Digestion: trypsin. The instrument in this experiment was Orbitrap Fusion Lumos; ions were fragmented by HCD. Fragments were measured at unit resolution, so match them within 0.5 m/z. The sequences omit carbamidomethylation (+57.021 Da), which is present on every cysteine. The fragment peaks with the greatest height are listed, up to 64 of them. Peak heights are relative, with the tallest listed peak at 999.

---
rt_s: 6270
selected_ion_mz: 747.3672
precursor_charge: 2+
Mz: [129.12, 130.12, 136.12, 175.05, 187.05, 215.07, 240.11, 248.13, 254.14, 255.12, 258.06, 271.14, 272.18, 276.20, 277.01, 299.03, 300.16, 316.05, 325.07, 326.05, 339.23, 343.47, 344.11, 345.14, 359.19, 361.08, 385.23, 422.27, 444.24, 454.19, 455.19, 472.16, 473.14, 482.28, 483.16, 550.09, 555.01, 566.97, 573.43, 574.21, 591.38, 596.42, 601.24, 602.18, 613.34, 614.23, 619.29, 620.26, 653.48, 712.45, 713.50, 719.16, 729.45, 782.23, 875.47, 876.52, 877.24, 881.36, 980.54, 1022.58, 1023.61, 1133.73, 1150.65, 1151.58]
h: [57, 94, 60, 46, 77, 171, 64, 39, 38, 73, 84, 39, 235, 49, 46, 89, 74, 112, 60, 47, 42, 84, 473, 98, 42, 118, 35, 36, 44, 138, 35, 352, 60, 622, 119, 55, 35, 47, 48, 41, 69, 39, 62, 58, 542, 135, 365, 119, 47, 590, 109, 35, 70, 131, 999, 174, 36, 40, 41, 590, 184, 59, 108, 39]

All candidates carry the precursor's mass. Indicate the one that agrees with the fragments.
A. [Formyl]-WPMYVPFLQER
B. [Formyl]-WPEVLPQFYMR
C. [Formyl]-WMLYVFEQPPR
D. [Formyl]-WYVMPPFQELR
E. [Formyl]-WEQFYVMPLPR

Choice E, [Formyl]-WEQFYVMPLPR. Matching the b and y ions to the spectrum gives 3 for A, 4 for B, 3 for C, 3 for D and 15 for E.

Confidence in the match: probable, 90%
Ion assignments:
imm(Y) 136.12
y1 175.05
a1 187.05
b1 215.07
y2-H2O 254.14
y2-NH3 255.12
y2 272.18
a2 316.05
b2 344.11
y3 385.23
a3 444.24
b3-H2O 454.19
b3 472.16
b3+i 473.14
y4 482.28
y4+i 483.16
a4 591.38
b4-H2O 601.24
y5 613.34
y5+i 614.23
b4 619.29
b4+i 620.26
y6 712.45
y6+i 713.50
b5 782.23
y7 875.47
y7+i 876.52
b6 881.36
y8 1022.58
y8+i 1023.61
y9 1150.65
y9+i 1151.58